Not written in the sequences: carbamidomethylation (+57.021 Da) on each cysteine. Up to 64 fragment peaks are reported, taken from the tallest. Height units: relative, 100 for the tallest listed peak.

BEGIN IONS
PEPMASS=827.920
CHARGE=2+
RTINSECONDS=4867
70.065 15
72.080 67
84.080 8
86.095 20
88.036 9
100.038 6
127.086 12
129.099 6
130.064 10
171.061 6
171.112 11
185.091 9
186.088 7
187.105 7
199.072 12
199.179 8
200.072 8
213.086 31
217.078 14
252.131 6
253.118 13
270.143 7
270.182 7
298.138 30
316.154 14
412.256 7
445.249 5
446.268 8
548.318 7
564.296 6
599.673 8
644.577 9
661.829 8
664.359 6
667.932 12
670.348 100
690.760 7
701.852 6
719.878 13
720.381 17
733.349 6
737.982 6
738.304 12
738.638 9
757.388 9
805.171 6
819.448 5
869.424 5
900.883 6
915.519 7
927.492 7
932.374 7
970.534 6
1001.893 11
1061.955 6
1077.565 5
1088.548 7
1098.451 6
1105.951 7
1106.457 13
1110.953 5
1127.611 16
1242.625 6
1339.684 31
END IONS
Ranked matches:
1) ESVPDPDNLELWLK (prob. 90%)
Modified residues: none
Calculated monoisotopic mass: 1653.8250 Da
Explained intensity: 57%
Neutral mass: 1653.825 Da
Residues whose order the peaks leave open: E1-S2, P6-D7, N8-L11, W12-K14
Peak labels:
ion	m/z
Imm-P	70.065
Imm-V	72.080
Imm-K-NH3	84.080
Imm-L/I	86.095
PD-CO internal	185.091
SV internal	187.105
b2-H2O	199.072
PD internal	213.086
b2	217.078
b3-H2O	298.138
b3	316.154
y3	446.268
y9^2	564.296
y11-NH3^2	661.829
y11^2	670.348
y12^2	719.878
y12^2 13C	720.381
y7	915.519
y9	1127.611
y10	1242.625
y11	1339.684

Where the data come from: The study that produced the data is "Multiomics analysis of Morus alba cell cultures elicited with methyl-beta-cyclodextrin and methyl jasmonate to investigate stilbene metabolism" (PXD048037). Organism(s): Morus alba. Conditions of this sample: material: suspension culture cells; extract: total protein, phenol extraction, tryptic digest. Proteins were digested with trypsin. The mass spectrometer used was 6550 iFunnel Q-TOF LC/MS, with CID as the fragmentation method.